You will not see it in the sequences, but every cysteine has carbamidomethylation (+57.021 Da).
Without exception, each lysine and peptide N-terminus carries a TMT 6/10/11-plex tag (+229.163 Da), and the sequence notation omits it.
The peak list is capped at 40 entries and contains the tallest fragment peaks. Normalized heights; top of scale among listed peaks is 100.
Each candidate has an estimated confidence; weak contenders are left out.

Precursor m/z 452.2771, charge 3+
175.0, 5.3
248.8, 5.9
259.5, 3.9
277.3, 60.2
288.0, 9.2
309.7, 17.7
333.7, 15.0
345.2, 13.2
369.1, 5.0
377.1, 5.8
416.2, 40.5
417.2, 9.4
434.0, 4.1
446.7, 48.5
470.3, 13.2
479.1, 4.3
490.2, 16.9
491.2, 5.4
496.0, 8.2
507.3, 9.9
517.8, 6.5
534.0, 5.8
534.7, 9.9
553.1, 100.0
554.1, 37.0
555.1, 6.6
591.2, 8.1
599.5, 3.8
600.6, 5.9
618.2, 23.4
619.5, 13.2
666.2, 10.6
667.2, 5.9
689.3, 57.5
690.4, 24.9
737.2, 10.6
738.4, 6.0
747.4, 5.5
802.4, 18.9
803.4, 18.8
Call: FLQAIHQLR (confidence 0.99)
Elemental formula: C60[13C]4H104N17[15N]O14
Calculated mass: 1353.8084 Da
Precursor error: +0.8 ppm
Intensity explained: 78%
Bonds covered: 8 of 8
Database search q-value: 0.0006
Neutral mass: 1353.809 Da
Assigned peaks:
y1+ 175.0
y4++ 277.3
y2+ 288.0
b3++ 309.7
y5++ 333.7
b4++ 345.2
y6++ 369.1
b1+ 377.1
y3+ 416.2
y3+ iso1 417.2
b6++ 470.3
b2+ 490.2
b2+ iso1 491.2
b7++ 534.7
y4+ 553.1
y4+ iso1 554.1
b8++ 591.2
b3+ 618.2
y5+ 666.2
y5+ iso1 667.2
b4+ 689.3
b4+ iso1 690.4
y6+ 737.2
y6+ iso1 738.4
b5+ 802.4

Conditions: Species in the dataset: Homo sapiens and Mus musculus. Sample details: material: hippocampus; tmt channels: Ubqln2 knockout and wild type littermates mixed; method: TMT10-plex SPS-MS3, Orbitrap Fusion; fraction: 11. Protease: trypsin. The data were collected using CID fragmentation. Fragment masses are of low resolution, good to about 0.5 m/z.